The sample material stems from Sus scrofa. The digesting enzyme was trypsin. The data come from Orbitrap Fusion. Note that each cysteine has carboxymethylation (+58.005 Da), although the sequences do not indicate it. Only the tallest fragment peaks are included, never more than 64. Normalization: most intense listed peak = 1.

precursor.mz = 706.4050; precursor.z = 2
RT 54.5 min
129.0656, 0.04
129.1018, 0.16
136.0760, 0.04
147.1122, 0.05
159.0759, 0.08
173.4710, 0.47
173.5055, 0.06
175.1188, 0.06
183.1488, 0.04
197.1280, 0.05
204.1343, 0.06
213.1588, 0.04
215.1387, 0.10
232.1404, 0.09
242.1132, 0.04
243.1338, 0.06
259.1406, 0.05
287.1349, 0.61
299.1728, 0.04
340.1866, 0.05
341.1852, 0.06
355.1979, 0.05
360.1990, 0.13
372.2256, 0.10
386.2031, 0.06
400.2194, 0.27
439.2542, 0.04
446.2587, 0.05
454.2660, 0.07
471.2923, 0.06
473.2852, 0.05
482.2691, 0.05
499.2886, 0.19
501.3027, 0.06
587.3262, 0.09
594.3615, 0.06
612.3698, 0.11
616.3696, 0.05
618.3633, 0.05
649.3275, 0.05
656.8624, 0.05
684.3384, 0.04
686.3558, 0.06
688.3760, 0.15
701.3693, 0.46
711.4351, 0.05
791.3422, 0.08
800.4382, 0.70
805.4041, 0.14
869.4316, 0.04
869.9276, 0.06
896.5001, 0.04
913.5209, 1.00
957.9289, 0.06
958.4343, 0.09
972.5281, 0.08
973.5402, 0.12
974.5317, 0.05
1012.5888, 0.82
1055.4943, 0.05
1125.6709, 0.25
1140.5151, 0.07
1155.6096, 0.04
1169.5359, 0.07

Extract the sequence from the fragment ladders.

The precursor, m/z 706.4050 with charge state 2+, has neutral mass 1410.795 Da.

We read the y series from the C-terminus, starting from water plus a proton (19.018):
y1 175.1188: +156.1010 = R
y2 232.1404: +57.0216 = G
y3 360.1990: +128.0586 = Q
y4 473.2852: +113.0862 = L/I
y5 587.3262: +114.0410 = N
y6 701.3693: +114.0431 = N
y7 800.4382: +99.0689 = V
y8 913.5209: +113.0827 = L/I
y9 1012.5888: +99.0679 = V
y10 1125.6709: +113.0821 = L/I
Delta (MH+ - last y): 286.13 = residues left unassigned

b series from the N-terminal end, starting value H+ (1.007):
b2 159.0759: +158.0686 = a gap that may be A + S, or G + T (this step gives no order)
b3 287.1349: +128.0590 = Q
b4 400.2194: +113.0845 = L/I
b5 499.2886: +99.0692 = V
b6 612.3698: +113.0812 = L/I
b7 711.4351: +99.0653 = V

That gives [158.0686 Da]QLVLVNNLQGR; these steps do not settle the rest. L = Leu or Ile.

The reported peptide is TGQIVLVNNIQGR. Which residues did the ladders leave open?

Gap 158.0686 -> TG (158.069)
Peptide mass: 1410.794 Da (calculated).

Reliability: high, 99%
Assigned peaks:
175.1188: y1
232.1404: y2
360.1990: y3
473.2852: y4
587.3262: y5
701.3693: y6
800.4382: y7
913.5209: y8
1012.5888: y9
1125.6709: y10
159.0759: b2
287.1349: b3
400.2194: b4
499.2886: b5
612.3698: b6
711.4351: b7
684.3384: y6-NH3
896.5001: y8-NH3
594.3615: b6-H2O
259.1406: a3
372.2256: a4
471.2923: a5
213.1588: int IV
299.1728: int GQI